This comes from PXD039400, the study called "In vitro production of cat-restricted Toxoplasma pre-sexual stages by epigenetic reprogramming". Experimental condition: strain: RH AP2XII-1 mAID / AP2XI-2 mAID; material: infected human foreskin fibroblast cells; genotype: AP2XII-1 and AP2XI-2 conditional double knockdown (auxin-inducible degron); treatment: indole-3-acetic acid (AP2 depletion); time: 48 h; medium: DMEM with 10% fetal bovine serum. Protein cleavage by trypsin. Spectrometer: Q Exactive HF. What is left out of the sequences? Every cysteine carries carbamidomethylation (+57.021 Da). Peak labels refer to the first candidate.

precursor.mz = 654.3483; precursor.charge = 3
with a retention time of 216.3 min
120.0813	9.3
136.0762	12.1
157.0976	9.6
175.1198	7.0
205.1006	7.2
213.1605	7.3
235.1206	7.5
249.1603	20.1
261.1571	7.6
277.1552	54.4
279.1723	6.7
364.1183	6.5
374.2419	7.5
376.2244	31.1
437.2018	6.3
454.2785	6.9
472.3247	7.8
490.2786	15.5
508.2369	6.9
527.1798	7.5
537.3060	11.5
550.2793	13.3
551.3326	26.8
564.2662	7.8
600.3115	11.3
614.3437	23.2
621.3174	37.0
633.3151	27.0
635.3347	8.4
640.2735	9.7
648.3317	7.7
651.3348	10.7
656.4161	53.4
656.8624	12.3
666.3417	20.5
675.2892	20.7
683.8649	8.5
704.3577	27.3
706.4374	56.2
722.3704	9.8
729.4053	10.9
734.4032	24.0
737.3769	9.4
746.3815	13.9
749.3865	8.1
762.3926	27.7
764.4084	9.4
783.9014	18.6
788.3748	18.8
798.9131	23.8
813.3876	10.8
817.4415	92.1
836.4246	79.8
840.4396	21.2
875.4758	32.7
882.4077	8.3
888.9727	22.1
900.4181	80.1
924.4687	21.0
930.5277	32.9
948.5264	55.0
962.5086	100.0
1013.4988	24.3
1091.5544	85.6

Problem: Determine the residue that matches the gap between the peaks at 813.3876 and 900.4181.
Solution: The separation is 87.0305, consistent with serine (S) at residue mass 87.0320.

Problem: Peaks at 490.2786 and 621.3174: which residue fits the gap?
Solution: The two peaks differ by 131.0388; this matches methionine (M), residue mass 131.0405.

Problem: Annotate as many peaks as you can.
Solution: [(817.4415, "b8-H2O"), (900.4181, "y7"), (948.5264, "b9"), (621.3174, "b6"), (930.5277, "b9-H2O"), (1013.4988, "y8"), (734.4032, "b7"), (840.4396, "y14^2"), (924.4687, "y16^2"), (666.3417, "y5"), (490.2786, "b5"), (550.2793, "int(PHAMI)"), (136.0762, "Imm-Y"), (537.3060, "y4"), (813.3876, "y6"), (651.3348, "int(PHAMIT)"), (882.4077, "y7-H2O"), (749.3865, "y6-CH4SO"), (261.1571, "y2"), (527.1798, "int(SM(+15.99)EY)"), (374.2419, "y3"), (364.1183, "int(SM(+15.99)E)")]

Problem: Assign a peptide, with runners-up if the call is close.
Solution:
- IAPHAMITLISM(+15.99)EYLNK (prob. 0.99)
Probable co-eluting peptide: TMFDFHQLPLASHESLCSQVLR (4+), giving y1 175.1198, y6 762.3926, y7 875.4758, y8 962.5086, y9 1091.5544